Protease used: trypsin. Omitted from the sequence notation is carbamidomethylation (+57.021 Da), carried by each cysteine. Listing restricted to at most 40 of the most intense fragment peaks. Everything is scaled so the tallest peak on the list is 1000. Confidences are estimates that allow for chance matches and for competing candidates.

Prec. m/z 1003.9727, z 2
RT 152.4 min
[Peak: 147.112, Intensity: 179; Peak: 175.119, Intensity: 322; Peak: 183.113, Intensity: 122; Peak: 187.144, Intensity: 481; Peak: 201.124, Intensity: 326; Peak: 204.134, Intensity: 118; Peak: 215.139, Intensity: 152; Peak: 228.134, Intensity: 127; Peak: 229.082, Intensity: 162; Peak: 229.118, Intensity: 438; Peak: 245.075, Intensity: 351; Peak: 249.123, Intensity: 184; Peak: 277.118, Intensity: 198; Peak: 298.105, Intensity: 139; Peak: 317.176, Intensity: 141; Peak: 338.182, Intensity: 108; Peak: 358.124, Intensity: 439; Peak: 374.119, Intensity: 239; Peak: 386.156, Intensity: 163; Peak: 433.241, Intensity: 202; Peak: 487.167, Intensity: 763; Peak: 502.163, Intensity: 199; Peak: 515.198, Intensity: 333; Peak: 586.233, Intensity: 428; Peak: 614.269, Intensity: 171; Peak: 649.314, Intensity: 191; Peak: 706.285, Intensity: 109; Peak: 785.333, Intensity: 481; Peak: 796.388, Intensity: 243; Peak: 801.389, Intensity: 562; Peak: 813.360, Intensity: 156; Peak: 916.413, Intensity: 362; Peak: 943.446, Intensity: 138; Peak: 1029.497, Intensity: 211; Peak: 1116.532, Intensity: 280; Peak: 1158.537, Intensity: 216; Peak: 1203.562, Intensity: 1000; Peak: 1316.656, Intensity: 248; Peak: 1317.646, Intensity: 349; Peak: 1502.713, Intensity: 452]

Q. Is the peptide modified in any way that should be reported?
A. No reportable modification.

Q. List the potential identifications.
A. VEFEGELSSIDTTFNYR [very strong, 99%]

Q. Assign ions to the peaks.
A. [(175.119, "y1"), (338.182, "y2"), (801.389, "y6"), (916.413, "y7"), (1029.497, "y8"), (1116.532, "y9"), (1203.562, "y10"), (1316.656, "y11"), (1502.713, "y13"), (229.118, "b2"), (201.124, "a2")]

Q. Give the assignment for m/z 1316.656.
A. The signal at m/z 1316.656 corresponds to y11, namely the last 11 residues (LSSIDTTFNYR), charge 1+.

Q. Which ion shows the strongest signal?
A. m/z 1203.562: y10, the last 10 residues (SSIDTTFNYR), charge 1+.

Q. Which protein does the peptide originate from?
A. type I protein arginine methyltransferase (PRMT1, Q4PLC2), residues 341 to 357.